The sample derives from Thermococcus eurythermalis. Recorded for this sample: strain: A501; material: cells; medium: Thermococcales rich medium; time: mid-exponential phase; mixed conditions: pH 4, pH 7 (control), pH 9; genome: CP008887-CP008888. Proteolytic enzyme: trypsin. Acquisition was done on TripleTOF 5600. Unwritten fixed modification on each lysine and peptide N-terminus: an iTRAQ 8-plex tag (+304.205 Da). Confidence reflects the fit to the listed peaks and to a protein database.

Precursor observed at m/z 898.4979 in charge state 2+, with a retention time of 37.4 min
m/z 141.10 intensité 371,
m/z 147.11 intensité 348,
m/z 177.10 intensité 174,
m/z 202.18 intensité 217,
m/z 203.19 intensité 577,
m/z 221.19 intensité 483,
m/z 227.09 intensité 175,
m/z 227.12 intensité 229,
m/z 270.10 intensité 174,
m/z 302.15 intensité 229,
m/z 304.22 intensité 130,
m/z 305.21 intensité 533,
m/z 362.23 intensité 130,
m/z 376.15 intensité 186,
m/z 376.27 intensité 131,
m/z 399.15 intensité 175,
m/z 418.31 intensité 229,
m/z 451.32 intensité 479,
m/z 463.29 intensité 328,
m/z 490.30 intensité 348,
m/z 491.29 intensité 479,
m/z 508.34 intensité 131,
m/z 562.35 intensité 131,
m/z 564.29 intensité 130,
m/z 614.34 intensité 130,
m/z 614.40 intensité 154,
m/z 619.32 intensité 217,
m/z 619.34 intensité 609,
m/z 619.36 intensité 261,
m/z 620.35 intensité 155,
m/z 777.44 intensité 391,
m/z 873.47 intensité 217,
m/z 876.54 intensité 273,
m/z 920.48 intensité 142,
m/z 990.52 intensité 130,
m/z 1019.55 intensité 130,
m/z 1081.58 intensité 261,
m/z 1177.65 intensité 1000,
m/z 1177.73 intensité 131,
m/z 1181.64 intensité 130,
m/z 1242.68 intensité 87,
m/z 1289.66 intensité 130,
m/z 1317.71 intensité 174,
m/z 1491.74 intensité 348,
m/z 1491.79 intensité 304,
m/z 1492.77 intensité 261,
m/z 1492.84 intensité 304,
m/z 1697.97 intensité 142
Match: WQPGFVYYK (0.99)
Mods: only the fixed ones
Elemental formula: C75[13C]14H126N18[15N]2O19
Explained intensity: 37%
Backbone bonds with an ion: 6 of 8
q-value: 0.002
From protein: DNA-directed RNA polymerase subunit Rpo3 (rpo3, A0A097QTK5)
Location: 147-155
Protein's organism: Thermococcus eurythermalis
What each peak is: int PGF at 302.15, intact tag at 305.21, y1 at 451.32, a1 at 463.29, b1 at 491.29, y2 at 614.40, b2 at 619.34, b2 13C at 620.35, y3 at 777.44, b5 at 920.48, b6 at 1019.55, y7 at 1177.65